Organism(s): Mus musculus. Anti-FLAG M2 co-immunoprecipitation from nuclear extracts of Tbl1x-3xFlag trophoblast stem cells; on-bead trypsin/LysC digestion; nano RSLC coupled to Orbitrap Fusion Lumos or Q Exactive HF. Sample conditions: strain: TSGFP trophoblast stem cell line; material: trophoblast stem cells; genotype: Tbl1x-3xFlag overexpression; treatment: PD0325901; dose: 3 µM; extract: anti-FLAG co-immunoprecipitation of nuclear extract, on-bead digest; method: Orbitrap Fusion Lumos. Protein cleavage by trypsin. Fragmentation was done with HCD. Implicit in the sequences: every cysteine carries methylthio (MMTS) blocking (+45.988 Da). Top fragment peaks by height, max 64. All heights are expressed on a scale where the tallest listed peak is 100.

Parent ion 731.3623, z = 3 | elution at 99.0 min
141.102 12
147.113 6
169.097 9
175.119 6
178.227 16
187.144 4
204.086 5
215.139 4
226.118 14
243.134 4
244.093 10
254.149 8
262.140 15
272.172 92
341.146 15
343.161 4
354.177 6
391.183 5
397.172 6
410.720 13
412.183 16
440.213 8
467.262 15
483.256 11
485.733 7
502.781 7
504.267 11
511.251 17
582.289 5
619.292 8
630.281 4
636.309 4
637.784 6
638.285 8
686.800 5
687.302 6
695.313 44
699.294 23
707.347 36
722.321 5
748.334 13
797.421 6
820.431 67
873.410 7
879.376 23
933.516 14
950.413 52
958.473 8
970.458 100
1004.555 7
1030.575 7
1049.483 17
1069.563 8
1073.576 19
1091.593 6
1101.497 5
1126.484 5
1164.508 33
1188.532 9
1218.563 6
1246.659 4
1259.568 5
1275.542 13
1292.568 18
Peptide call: VHAQEAAIIASMPGAQETDPR
Confidence in the match: firm
Modified residues: none
Elemental formula: C92H150N28O32S
Calculated mass: 2191.0692 Da
Protein: Processing of 1, ribonuclease P/MRP family, (S. cerevisiae) (Pop1, Q8K205)
Location: 749-769
Protein's organism: Mus musculus
Neutral mass: 2191.065 Da
Residues the ladder does not order: V1-A6, G14-D19
Fragment ions:
175.119: y1
226.118: internal-PGA
272.172: y2
354.177: b7^2+
410.720: b8^2+
467.262: b9^2+
485.733: y9^2+
502.781: b10^2+
636.309: b6
707.347: b7
820.431: b8
873.410: y8
933.516: b9
970.458: y9
1004.555: b10
1073.576: b11-H2O
1091.593: b11
1101.497: y10
1188.532: y11
1259.568: y12
Probably mixed in: APQDVAMEDLEDK [z=2] - y1 147.113, b2 169.097, y2 262.140, y3 391.183, b4 412.183, y4 504.267, b5 511.251, b6 582.289, y5 619.292, y6 748.334, y7 879.376, y8 950.413, y9 1049.483, y10 1164.508, y11 1292.568